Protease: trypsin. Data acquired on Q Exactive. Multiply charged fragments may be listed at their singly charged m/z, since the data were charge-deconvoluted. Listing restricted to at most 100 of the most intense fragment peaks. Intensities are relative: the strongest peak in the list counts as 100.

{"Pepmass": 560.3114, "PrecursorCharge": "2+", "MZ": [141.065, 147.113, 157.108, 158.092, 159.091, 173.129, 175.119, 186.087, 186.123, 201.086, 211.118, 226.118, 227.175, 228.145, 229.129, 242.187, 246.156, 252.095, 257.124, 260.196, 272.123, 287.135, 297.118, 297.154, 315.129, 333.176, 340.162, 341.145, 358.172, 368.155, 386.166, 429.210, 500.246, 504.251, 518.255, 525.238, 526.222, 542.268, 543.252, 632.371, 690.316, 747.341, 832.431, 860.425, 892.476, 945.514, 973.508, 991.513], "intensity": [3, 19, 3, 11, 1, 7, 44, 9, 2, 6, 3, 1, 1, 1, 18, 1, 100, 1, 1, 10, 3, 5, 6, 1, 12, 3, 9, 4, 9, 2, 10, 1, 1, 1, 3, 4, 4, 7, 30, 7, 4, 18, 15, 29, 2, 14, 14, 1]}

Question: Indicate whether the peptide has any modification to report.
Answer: The answer is no.

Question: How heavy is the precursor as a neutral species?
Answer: Using (m/z − 1.00728) × 2, the mass is 1118.608 Da.

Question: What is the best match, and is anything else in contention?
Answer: ARFEGEGLLK - 0.99

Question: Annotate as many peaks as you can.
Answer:
147.113	y1
260.196	y2
892.476	y8
228.145	b2
504.251	b4
690.316	b6
747.341	b7
860.425	b8
973.508	b9
242.187	y2-18
211.118	b2-17
832.431	a8
945.514	a9

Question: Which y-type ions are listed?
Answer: y1, y2 and y8.

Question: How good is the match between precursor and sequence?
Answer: The expected m/z is 560.3115, making the error -0.1 ppm.

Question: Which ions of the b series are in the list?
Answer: b2, b4, b6, b7, b8 and b9.